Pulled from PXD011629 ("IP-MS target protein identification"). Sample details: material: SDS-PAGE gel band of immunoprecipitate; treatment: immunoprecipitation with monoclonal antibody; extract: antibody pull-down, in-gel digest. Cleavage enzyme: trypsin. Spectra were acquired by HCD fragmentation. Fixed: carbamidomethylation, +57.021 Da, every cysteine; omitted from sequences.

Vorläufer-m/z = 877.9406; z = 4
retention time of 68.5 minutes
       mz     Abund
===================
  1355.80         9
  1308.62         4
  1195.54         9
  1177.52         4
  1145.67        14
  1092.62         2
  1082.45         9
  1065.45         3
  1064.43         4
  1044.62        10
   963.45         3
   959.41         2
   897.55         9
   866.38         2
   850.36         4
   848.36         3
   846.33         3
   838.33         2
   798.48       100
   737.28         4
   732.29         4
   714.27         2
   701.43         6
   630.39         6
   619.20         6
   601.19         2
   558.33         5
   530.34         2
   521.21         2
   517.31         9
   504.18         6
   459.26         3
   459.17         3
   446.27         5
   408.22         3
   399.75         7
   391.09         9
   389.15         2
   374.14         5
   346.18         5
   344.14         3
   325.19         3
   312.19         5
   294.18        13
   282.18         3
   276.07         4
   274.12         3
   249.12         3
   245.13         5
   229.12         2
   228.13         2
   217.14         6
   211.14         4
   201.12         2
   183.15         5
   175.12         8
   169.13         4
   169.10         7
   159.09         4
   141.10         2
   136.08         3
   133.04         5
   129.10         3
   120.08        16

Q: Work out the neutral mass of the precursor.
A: 3507.733 Da, obtained as 4 × (m/z − 1.00728).

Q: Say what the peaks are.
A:
120.08  imm. F
133.04  imm. C(cam)
141.10  int. PA-28
169.10  int. PA
175.12  y1
183.15  int. PL-28
201.12  int. DL-28
211.14  int. PL
217.14  a2
228.13  int. LN
229.12  int. DL
245.13  b2
249.12  int. TF
274.12  int. LC
276.07  int. CD
282.18  int. PAI
294.18  int. PLT-18
312.19  int. PLT
325.19  int. LNP
344.14  int. DDL
346.18  b3
374.14  int. PEM(ox)
389.15  int. LCD
391.09  int. CDD
399.75  y8(2+)
446.27  y4
459.17  int. DDLD
459.26  int. PLTF
504.18  int. LCDD
517.31  y5
521.21  int. PEM(ox)F
558.33  int. PLTFV
630.39  y6
701.43  y7
737.28  int. PEM(ox)FSE
798.48  y8
848.36  b7-18
866.38  b7
897.55  y9
1044.62  y10
1082.45  b9
1145.67  y11
1177.52  b10-18
1195.54  b10
1308.62  b11
1355.80  y13

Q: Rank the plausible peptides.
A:
#1 LMTPEM(ox)FSEILCDDLDLNPLTFVPAIASAIR, near certain